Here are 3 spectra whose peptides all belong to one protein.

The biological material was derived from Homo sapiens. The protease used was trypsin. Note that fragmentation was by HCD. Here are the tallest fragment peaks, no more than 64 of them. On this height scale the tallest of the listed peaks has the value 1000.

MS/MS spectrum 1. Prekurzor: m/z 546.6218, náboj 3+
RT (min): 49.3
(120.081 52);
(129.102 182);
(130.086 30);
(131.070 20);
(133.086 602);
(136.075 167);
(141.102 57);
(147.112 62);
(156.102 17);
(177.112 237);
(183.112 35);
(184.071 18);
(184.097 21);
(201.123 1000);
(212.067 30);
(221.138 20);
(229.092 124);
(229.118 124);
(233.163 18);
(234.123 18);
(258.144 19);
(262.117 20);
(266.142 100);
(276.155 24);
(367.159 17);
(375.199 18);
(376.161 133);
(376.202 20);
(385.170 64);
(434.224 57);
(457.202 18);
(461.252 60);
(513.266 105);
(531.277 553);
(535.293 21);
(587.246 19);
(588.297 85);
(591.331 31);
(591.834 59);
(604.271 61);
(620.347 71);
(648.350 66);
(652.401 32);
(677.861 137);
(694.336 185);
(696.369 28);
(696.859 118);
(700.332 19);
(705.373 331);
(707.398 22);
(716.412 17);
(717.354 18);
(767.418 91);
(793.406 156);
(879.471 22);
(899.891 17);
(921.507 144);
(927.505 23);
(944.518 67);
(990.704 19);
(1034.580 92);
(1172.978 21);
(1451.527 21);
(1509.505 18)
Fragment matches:
147.112,y1 +K
276.155,y2 +E
434.224,y4 +GT
531.277,y5 +P
266.142,y5 2+
694.336,y6 +Y
793.406,y7 +V
921.507,y8 +K
461.252,y8 2+
1034.580,y9 +I
591.331,y10 2+ +F
648.350,y11 2+ +N
705.373,y12 2+ +N
229.118,b2 +DL
457.202,b4 +NN
604.271,b5 +F
717.354,b6 +I
944.518,b8 +KV
129.102,y1-H2O
130.086,y1-NH3
258.144,y2-H2O
513.266,y5-H2O
696.369,y12-H2O 2+
696.859,y12-NH3 2+
587.246,b5-NH3
700.332,b6-NH3
201.123,a2
229.092,internal NN
234.123,internal NF-CO
262.117,internal NF
375.199,internal NFI
376.161,internal NNF
385.170,internal PGTE
120.081,imm(F)
136.075,imm(Y)
Suggested sequence: DLNNFIKVYPGTEK (99%)

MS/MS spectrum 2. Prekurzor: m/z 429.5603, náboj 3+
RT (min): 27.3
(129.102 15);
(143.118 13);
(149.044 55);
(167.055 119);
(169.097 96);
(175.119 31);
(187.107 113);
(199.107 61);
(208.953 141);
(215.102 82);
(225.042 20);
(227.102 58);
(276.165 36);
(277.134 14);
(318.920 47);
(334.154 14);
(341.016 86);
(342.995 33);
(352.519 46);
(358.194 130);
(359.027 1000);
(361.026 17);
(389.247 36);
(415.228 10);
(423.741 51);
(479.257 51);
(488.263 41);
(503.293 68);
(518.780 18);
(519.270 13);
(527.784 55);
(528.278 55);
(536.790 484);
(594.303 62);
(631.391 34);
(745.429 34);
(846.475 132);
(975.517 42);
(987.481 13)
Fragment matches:
175.119,y1 +R
276.165,y2 +T
389.247,y3 +I
503.293,y4 +N
631.391,y5 +K
745.429,y6 +N
846.475,y7 +T
423.741,y7 2+
975.517,y8 +E
488.263,y8 2+
536.790,y9 2+ +P
358.194,y9 3+
594.303,y10 2+ +D
215.102,b2 +VD
415.228,y7-NH3 2+
479.257,y8-H2O 2+
527.784,y9-H2O 2+
528.278,y9-NH3 2+
187.107,a2
199.107,internal PE-CO
227.102,internal PE
Suggested sequence: VDPETNKNITR (99%)

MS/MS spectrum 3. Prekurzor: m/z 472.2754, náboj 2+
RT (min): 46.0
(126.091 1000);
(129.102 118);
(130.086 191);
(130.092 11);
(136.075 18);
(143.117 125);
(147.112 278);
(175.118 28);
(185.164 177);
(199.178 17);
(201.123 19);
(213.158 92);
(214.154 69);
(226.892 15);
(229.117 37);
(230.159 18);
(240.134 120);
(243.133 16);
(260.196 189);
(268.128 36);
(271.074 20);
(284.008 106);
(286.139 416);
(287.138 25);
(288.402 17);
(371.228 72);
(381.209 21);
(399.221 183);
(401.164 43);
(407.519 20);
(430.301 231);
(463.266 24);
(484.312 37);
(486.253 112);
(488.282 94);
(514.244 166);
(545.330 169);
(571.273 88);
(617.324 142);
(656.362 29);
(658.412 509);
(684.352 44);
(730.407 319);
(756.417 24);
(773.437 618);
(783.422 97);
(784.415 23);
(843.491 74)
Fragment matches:
147.112,y1 +K
260.196,y2 +I
430.301,y4 +GL
545.330,y5 +D
658.412,y6 +L
773.437,y7 +D
286.139,b2 +[+42.0106]-KD
399.221,b3 +L
514.244,b4 +D
571.273,b5 +G
684.352,b6 +L
129.102,y1-H2O
130.086,y1-NH3
756.417,y7-NH3
268.128,b2-H2O
381.209,b3-H2O
143.117,a1
371.228,a3
486.253,a4
656.362,a6
463.266,precursor-H2O 2+
201.123,internal DL-CO
229.117,internal DL
401.164,internal DLDG
Suggested sequence: [+42.0106]-KDLDGLIK (99%)

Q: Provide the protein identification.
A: Sciellin (SCEL, O95171).

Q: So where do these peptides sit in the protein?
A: KDLDGLIK (368-375), VDPETNKNITR (376-386), DLNNFIKVYPGTEK (409-422).

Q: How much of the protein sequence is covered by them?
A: Of the 688 residues in the protein, the peptides cover 33, or 5%.